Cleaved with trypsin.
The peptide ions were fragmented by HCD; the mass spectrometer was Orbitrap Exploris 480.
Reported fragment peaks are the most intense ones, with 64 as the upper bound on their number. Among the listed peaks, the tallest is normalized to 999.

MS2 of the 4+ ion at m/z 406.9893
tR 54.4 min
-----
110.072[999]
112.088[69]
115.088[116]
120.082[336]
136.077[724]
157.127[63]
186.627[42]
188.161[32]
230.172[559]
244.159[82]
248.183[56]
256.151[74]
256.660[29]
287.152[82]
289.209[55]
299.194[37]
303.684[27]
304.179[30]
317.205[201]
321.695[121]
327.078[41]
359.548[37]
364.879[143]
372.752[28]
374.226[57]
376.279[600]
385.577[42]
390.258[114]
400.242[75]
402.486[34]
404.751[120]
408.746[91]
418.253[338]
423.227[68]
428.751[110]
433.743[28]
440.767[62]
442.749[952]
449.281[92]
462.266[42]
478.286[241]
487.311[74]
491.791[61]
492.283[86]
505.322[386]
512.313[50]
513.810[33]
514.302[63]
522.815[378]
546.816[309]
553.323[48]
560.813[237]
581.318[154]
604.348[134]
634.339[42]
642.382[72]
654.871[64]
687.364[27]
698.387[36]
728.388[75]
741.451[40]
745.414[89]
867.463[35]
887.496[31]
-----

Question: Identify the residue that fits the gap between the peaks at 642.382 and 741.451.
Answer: A residue mass of 99.068, that of valine (V), matches the observed gap of 99.069.

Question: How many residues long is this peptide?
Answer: Peptide length = 9 residues.

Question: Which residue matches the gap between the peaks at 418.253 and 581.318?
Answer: The gap is 163.065, which matches tyrosine (Y), residue mass 163.063.

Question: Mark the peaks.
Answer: 376.279 [y1] | 505.322 [y2] | 642.382 [y3] | 321.695 [y3++] | 741.451 [y4] | 449.281 [y5++] | 522.815 [y6++] | 604.348 [y7++] | 654.871 [y8++] | 317.205 [b1] | 418.253 [b2] | 581.318 [b3] | 728.388 [b4] | 442.749 [b5++] | 492.283 [b6++] | 560.813 [b7++] | 487.311 [y2-H2O] | 244.159 [y2-H2O++] | 440.767 [y5-NH3++] | 513.810 [y6-H2O++] | 514.302 [y6-NH3++] | 400.242 [b2-H2O] | 867.463 [b5-NH3] | 433.743 [b5-H2O++] | 289.209 [a1] | 390.258 [a2] | 553.323 [a3] | 402.486 [parent-H2O++++] | 304.179 [internal-FR] | 110.072 [imm H] | 112.088 [imm R-NH3] | 120.082 [imm F] | 136.077 [imm Y] | 230.172 [whole tag]

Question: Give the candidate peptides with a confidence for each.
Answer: [+229.1629]-STYFRVHEK[+229.1629] (very high, 99%)

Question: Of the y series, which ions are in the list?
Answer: y1, y2, y3, y4, y5, y6, y7 and y8.

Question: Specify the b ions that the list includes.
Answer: b1, b2, b3, b4, b5, b6 and b7.